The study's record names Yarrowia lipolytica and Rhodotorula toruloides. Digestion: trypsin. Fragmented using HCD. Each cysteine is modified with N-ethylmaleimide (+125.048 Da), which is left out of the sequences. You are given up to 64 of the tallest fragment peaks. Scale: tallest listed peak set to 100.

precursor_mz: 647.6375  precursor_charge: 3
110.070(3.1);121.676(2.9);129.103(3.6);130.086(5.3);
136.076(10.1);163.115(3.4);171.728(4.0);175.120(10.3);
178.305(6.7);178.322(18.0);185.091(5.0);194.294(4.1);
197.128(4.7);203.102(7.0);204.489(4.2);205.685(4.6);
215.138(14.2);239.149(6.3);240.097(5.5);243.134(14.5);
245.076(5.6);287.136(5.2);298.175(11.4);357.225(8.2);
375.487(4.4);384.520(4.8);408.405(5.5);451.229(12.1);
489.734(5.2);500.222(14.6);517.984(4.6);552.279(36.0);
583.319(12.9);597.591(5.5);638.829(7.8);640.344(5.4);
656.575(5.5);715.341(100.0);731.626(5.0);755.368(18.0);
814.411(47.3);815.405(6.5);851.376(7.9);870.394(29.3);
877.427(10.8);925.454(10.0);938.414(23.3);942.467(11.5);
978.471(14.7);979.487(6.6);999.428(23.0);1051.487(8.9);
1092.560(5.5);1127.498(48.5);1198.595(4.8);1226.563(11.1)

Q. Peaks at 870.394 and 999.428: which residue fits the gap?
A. The observed gap, 129.034, agrees with the residue mass of glutamate (E), 129.043.

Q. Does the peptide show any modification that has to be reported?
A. Nope.

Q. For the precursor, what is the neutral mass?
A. 1939.891 Da = 3 × (m/z − 1.00728).

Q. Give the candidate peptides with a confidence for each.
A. VRTPEGDDEQVYTFER
Est. probability: 99%

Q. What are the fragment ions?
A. 136.076 = imm(Y), 175.120 = y1, 239.149 = b2-17, 245.076 = DE internal, 287.136 = y2-17, 357.225 = b3, 451.229 = y3, 500.222 = b9^2, 552.279 = y4, 583.319 = b5, 640.344 = b6, 715.341 = y5, 755.368 = b7, 814.411 = y6, 870.394 = b8, 942.467 = y7, 999.428 = b9, 1127.498 = b10, 1226.563 = b11

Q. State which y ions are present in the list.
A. y1, y3, y4, y5, y6 and y7.

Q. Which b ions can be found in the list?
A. b3, b5, b6, b7, b8, b9, b10 and b11.

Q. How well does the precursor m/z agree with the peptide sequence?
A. A theoretical m/z of 647.6377 puts the error at -0.3 ppm.

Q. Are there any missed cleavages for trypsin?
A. After R2; 1 in total.